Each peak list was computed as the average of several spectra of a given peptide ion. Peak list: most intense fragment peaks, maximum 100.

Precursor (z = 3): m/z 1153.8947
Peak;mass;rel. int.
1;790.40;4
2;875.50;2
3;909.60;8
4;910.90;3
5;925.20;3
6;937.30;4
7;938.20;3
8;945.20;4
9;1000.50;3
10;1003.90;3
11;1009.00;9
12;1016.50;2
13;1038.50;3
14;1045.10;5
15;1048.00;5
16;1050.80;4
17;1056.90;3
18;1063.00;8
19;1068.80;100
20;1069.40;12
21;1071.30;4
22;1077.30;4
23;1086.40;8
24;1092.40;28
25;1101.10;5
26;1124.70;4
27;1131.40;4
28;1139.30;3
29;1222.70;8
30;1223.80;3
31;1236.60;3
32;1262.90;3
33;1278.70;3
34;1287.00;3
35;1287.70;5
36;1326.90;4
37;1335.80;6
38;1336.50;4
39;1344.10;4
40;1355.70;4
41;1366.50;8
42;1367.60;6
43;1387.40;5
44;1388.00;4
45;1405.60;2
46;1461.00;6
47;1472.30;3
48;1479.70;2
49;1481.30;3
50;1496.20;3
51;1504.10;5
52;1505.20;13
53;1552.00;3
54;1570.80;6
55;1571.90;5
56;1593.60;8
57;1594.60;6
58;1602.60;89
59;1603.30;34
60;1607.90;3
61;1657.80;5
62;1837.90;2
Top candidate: NAAPVSM[+15.9949]SLEDQLAQAHNSISNDLFGSTDAIVK - 0.99
Formula: C146H235N41O54S
Theoretical neutral mass: 3458.6624 Da
Bonds covered: 11 of 32
From protein: Putative coatomer subunit alpha (SPBPJ4664.04, Q96WV5)
Position in protein: 173-205
Protein's organism: Schizosaccharomyces pombe
Residues the ladder does not order: N1-A3, P4-M7, S8-E10, L13-A14, H17-S19, I20-F25, G26-I31, V32-K33
Ions assigned:
790.40 → y8
909.60 → y17(2+)
945.20 → y18(2+)
1009.00 → y19(2+)
1016.50 → b10
1063.00 → y30-NH3(3+) or y30-H2O(3+)
1068.80 → y30(3+)
1092.40 → y31(3+) or y21-H2O(2+)
1101.10 → y21(2+)
1131.40 → b11
1222.70 → y23(2+)
1387.40 → y26(2+)
1479.70 → y14
1602.60 → y30(2+)
1607.90 → b31(2+)

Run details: Origin (species): Schizosaccharomyces pombe. The data were collected using CID fragmentation. Fragment tolerance: 0.5 m/z.